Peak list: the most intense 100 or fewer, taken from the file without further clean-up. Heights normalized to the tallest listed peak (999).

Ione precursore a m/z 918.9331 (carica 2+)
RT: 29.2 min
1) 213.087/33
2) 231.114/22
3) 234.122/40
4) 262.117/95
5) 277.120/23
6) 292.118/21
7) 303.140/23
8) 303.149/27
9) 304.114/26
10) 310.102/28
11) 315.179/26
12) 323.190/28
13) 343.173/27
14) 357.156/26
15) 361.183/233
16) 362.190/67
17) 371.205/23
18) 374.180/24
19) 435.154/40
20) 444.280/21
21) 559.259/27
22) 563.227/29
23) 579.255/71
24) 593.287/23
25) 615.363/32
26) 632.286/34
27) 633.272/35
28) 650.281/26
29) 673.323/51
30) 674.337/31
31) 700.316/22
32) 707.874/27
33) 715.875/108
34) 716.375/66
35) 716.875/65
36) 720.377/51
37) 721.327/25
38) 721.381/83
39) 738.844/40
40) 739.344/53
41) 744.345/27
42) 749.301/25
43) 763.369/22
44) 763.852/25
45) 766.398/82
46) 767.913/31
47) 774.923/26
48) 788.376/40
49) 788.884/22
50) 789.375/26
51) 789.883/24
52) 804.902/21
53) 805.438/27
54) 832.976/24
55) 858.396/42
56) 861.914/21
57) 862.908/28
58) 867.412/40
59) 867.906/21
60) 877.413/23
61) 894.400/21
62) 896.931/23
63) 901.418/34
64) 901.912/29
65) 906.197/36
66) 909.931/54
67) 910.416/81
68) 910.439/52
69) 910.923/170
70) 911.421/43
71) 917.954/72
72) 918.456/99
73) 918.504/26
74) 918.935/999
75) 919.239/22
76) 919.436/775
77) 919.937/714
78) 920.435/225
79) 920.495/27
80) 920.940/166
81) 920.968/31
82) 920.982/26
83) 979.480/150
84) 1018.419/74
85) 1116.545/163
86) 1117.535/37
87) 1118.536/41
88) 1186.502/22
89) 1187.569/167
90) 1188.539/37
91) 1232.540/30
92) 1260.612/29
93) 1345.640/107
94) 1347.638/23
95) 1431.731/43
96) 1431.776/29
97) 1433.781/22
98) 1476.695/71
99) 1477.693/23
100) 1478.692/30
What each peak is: 720.377 y6, 979.480 y8 +C(+57.02)V, 1116.545 y9 +H, 1187.569 y10 +A, 1345.640 y12 +SA, 673.323 y12++, 1476.695 y13 +M, 738.844 y13++, 788.376 y14++ +V, 861.914 y15++ +F, 262.117 b2 +NF, 361.183 b3 +V, 579.255 b5 +MS, 721.327 b7 +AA, 858.396 b8 +H, 1018.419 b9 +C(+57.02), 559.259 b10++ +V, 343.173 b3-H2O, 632.286 b6-H2O, 633.272 b6-NH3, 234.122 a2, 909.931 p-H2O++, 910.416 p-NH3++, 918.935 p++, 231.114 internal-VM, 362.190 b3 13C, 739.344 y13++ 13C, 788.884 y14++ 13C, 910.439 p-H2O++ 13C, 910.923 p-NH3++ 13C, 911.421 p-NH3++ 13C2, 919.436 p++ 13C, 919.937 p++ 13C2, 920.435 p++ 13C3, 1477.693 y13 13C, 1478.692 y13 13C2
Candidate sequences:
  NFVMSAAHC(+57.02)VNGLNFR - 99%
PTMs: carbamidomethylation on C9; Chemical formula: C79H121N25O22S2; Calculated monoisotopic mass: 1835.8559 Da; Bond coverage: 10 of 15; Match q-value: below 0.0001; From protein: Neutrophil elastase (Elane, Q3UP87); Measured neutral mass: 1835.852 Da

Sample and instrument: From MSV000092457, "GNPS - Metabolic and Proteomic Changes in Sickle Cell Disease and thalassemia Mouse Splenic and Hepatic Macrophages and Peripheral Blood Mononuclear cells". The analysed material came from Mus musculus. Conditions of this sample: material: spleen macrophages; health: beta-thalassemia; genotype: Hbbth3/+ (heterozygous beta1/beta2 globin deletion). Protease used: trypsin. The peptides were measured on timsTOF Pro 2.